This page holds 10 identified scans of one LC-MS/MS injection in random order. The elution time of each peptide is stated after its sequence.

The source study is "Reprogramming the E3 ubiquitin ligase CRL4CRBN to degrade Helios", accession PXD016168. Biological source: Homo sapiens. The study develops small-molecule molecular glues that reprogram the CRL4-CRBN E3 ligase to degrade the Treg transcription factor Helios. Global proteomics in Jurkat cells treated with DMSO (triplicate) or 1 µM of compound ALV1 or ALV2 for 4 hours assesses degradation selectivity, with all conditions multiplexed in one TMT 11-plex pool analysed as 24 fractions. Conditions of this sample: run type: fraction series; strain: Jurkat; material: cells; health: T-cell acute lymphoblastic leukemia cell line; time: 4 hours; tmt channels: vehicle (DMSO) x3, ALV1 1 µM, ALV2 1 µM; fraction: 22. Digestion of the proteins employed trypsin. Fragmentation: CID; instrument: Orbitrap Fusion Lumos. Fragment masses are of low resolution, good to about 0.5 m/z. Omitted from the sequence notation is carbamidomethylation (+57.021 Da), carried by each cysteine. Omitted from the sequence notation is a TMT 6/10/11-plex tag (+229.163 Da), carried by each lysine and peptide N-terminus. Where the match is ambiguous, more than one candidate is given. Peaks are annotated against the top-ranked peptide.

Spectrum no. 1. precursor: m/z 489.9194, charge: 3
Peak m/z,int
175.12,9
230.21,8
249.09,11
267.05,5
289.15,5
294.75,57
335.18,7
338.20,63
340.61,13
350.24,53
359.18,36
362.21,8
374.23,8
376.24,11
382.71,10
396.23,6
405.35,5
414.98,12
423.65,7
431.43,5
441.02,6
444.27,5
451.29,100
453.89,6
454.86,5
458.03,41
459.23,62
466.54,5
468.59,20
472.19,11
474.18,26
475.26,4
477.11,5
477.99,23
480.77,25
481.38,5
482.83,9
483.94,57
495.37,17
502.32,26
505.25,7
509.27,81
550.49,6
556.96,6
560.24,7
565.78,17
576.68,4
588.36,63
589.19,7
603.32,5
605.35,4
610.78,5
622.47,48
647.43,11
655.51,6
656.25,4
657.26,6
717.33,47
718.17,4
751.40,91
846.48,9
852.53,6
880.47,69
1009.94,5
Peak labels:
y3	451.29
b4	751.40
b6 2+	509.27
b5	880.47
y4	588.36
y2	338.20
b2	459.23
parent-H2O 3+	483.94
y4 2+	294.75
b3	622.47
y5	717.33
y5 2+	359.18
b7 2+	565.78
b8 2+	647.43
b4 2+	376.24
y1	175.12
y6	846.48
b2 2+	230.21
y4 M+1	589.19
y6 2+	423.65
y7 2+	505.25
y8-H2O 2+	560.24
b3-NH3	605.35
y5 M+1	718.17
Call: TQYEEHIYR [99%]
RT: 22.4 min

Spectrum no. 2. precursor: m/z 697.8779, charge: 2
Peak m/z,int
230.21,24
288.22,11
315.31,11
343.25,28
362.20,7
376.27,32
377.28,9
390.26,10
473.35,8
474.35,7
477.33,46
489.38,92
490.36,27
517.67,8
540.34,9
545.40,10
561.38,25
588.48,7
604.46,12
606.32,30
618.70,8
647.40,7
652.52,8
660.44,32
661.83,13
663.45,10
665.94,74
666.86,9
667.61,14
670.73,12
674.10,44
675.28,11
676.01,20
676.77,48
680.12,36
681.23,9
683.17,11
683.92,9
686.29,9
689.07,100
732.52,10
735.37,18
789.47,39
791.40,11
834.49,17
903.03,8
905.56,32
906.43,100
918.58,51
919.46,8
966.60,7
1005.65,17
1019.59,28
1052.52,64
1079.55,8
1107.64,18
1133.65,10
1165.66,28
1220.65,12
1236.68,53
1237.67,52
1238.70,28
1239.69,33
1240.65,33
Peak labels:
parent-H2O 2+	689.07
y10	1052.52
b6	918.58
y5	477.33
b5	789.47
b4	660.44
y4	376.27
y9	905.56
y6	606.32
b7	1019.59
b1	343.25
b2	490.36
b3	561.38
y7	735.37
y8	834.49
b10	1220.65
a1	315.31
b9	1133.65
y4 M+1	377.28
b2-NH3	473.35
b6 M+1	919.46
y6-H2O	588.48
Call: LFAVEETGGSR [99%]
RT: 78.8 min

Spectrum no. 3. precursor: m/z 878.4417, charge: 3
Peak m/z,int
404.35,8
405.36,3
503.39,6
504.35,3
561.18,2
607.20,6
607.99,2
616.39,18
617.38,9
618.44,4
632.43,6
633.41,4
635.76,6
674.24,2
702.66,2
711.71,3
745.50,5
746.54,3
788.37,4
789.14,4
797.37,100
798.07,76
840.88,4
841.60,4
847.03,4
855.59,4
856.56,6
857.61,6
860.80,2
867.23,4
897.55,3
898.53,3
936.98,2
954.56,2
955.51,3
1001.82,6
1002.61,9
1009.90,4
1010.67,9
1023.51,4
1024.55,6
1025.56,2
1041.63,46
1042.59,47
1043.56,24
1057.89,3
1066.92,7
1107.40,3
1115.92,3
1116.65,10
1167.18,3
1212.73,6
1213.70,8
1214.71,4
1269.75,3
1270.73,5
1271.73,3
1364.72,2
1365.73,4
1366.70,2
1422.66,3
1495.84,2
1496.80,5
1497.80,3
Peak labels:
y14 2+	797.37
b8	1041.63
b3	616.39
b3 M+1	617.38
y3	404.35
y5	632.43
y10	1212.73
y4	503.39
y7-NH3	856.56
y6	745.50
b8-H2O	1023.51
y7-H2O	855.59
y11	1269.75
b6	897.55
y4 M+1	504.35
b11	1364.72
b7	954.56
y13	1495.84
Call: CPEPPSGSPPEGPEIQLEVTQR [99%]
RT: 108.1 min

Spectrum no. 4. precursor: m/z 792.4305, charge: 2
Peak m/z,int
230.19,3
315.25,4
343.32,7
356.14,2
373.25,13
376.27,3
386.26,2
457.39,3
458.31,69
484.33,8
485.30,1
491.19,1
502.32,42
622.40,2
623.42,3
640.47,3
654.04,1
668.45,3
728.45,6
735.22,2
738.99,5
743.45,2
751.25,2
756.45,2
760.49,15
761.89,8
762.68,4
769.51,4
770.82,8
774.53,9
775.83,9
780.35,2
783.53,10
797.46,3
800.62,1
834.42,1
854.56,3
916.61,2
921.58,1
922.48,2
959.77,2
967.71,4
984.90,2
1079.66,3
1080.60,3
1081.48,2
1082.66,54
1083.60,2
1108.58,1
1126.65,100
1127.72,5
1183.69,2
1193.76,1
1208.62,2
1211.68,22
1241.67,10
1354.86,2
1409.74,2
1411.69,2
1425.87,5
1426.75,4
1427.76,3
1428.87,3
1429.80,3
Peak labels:
y10	1126.65
b2	458.31
b8	1082.66
y4	502.32
b9	1211.68
y3	373.25
parent-H2O 2+	783.53
y11	1241.67
y4-H2O	484.33
b1	343.32
y10 M+1	1127.72
a1	315.25
b7	967.71
a4	640.47
b5	797.46
b6	854.56
b4	668.45
b8 M+1	1083.60
b11	1409.74
y10-H2O	1108.58
Call: LDPLEGLDEPTR [99%]
RT: 125.3 min

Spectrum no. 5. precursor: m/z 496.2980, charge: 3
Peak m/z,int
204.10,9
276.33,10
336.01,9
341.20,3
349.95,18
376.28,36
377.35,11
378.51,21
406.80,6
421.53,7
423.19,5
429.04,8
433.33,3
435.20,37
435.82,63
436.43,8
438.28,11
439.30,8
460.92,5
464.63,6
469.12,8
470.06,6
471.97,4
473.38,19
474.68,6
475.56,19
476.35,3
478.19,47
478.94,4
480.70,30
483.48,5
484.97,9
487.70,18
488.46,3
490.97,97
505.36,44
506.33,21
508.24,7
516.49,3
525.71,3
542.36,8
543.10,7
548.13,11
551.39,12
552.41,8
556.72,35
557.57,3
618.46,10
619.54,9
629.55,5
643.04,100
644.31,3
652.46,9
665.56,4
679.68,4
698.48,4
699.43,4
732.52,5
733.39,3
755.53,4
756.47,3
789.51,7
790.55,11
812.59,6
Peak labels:
y2	505.36
b6 2+	435.20
y1	376.28
b8 2+	556.72
b5 2+	378.51
b4 2+	349.95
b3	551.39
b2	438.28
y1 M+1	377.35
b3 2+	276.33
y3	618.46
y5	789.51
y4	732.52
b4	698.48
b5	755.53
Call: AHLFGNLEK [99%]
RT: 80.7 min

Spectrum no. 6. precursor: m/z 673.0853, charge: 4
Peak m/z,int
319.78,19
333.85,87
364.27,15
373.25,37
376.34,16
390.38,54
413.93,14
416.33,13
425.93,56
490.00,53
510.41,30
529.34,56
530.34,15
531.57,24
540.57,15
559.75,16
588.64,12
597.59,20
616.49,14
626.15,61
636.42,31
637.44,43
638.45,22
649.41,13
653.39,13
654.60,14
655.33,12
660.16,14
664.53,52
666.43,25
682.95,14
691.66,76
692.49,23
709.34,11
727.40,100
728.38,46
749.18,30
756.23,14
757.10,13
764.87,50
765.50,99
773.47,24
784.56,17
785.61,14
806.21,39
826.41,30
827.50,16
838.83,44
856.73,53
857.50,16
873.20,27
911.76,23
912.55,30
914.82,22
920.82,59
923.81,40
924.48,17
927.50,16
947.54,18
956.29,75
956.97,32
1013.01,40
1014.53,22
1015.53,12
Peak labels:
y6	727.40
b4 2+	333.85
b11 2+	691.66
y17 2+	956.29
b10 2+	626.15
y16 2+	920.82
b3	529.34
b6 2+	425.93
b5 2+	390.38
b7 2+	490.00
y15 2+	856.73
b12 2+	764.87
y6 M+1	728.38
b13 2+	838.83
y14 2+	806.21
y3	373.25
y13 2+	749.18
y7	826.41
y4	510.41
b14-H2O 2+	873.20
b4	666.43
y9	1014.53
b9 2+	597.59
y8	927.50
y7 M+1	827.50
b3 M+1	530.34
y6 2+	364.27
b8 2+	540.57
y7 2+	413.93
b2	416.33
y9 M+1	1015.53
y6-H2O	709.34
Call: DALHLAQTNGMFFSTVGCHPTR [99%]
RT: 119.5 min

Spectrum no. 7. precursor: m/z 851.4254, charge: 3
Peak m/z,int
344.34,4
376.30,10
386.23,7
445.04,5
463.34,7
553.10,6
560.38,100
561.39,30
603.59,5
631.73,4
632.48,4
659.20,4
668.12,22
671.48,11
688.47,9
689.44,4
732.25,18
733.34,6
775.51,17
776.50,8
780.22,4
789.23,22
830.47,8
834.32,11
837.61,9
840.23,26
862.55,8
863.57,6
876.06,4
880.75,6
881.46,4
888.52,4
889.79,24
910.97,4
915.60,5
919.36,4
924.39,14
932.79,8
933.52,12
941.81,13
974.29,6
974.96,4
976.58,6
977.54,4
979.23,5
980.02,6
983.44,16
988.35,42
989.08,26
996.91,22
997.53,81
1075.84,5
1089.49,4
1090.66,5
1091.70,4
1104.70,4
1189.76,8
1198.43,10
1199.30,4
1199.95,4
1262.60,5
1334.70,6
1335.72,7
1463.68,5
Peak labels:
y3	560.38
b15-H2O 2+ or b15-NH3 2+	988.35
y3 M+1	561.39
b13 2+	889.79
b9 2+	668.12
b11 2+ or y12 2+	789.23
b15 2+	996.91
b10 2+	732.25
y5	775.51
b14-H2O 2+ or b14-NH3 2+	924.39
y4-NH3	671.48
y1	376.30
y4	688.47
y6	862.55
y5 M+1	776.50
y2	463.34
b1	386.23
y7	976.58
b9	1334.70
y8	1090.66
y4 M+1	689.44
b5	888.52
b7	1104.70
y8 M+1	1091.70
y7 M+1	977.54
Call: RPFEESETEQNNSSQPSK [99%]
RT: 22.6 min

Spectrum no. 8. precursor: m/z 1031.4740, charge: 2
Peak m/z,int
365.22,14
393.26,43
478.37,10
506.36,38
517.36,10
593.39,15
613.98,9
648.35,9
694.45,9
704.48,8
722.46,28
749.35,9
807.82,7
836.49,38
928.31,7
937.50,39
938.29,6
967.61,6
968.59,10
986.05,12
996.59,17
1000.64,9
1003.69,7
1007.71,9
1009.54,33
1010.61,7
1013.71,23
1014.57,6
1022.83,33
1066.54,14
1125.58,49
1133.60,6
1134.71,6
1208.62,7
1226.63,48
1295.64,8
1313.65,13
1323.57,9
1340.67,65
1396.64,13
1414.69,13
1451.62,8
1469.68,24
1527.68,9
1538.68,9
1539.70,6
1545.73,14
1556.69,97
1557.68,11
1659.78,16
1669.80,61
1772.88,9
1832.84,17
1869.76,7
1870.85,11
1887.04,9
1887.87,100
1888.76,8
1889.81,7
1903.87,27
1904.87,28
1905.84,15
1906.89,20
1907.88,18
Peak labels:
b14	1887.87
y13	1556.69
y11	1340.67
y14	1669.80
b7	1125.58
y10 or b8	1226.63
b1	393.26
y8	937.50
b2	506.36
y7 or b5	836.49
parent-H2O 2+	1022.83
b4	722.46
y12	1469.68
b6	996.59
b12	1659.78
b3	593.39
a1	365.22
b11	1545.73
y9	1066.54
b10-H2O	1396.64
b9	1313.65
b10	1414.69
b14-NH3	1870.85
y13 M+1	1557.68
y4	517.36
a2	478.37
a6	968.59
b13	1772.88
a4	694.45
y5	648.35
y13-H2O	1538.68
y6	749.35
y10 2+	613.98
b11-H2O	1527.68
y11-NH3	1323.57
b9-H2O	1295.64
y12-H2O	1451.62
b14 M+1	1888.76
b4-H2O	704.48
b14-H2O	1869.76
Call: YISENCETSTMNIDR [99%]
RT: 61.8 min

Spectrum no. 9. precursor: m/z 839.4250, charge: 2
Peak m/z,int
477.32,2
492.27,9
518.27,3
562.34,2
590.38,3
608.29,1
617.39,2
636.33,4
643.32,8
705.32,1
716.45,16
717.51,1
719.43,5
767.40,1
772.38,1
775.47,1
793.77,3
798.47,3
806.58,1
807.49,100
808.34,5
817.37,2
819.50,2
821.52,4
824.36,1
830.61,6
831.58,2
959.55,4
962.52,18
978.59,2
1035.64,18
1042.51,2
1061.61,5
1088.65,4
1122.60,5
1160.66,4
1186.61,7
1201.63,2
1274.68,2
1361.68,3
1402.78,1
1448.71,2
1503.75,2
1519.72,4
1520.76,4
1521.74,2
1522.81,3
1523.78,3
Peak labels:
b6	962.52
y6	716.45
b4	719.43
b7	1061.61
b8	1160.66
y8	959.55
y9	1088.65
y4	518.27
b3	590.38
y11	1361.68
b11	1503.75
b9	1274.68
a3	562.34
y5	617.39
b2	477.32
b10	1402.78
y6 M+1	717.51
Call: SCIEQDVVNQTR [99%]
RT: 45.9 min

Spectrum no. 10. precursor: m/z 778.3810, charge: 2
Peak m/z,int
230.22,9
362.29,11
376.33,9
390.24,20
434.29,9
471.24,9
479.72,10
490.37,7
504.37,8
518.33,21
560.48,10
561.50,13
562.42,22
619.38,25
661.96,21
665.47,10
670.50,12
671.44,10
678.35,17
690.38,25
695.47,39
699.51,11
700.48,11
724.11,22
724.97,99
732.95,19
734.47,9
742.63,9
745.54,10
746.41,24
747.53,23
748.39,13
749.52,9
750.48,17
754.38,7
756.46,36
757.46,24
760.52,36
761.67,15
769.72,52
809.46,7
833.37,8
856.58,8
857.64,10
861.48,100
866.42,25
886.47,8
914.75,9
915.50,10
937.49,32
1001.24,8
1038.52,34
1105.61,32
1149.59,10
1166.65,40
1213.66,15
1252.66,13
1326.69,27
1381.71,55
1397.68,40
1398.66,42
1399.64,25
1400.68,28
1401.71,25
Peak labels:
b6	861.48
b10	1381.71
parent-H2O 2+	769.72
y10	1166.65
y5	695.47
y9	1038.52
b8	1105.61
y8	937.49
b3	619.38
y7	866.42
b4	690.38
b2	518.33
b1	390.24
y5-NH3	678.35
b9	1252.66
a1	362.29
y10-NH3	1149.59
a2	490.37
y6	809.46
Call: CQTAGNPFFER [99%]
RT: 63.7 min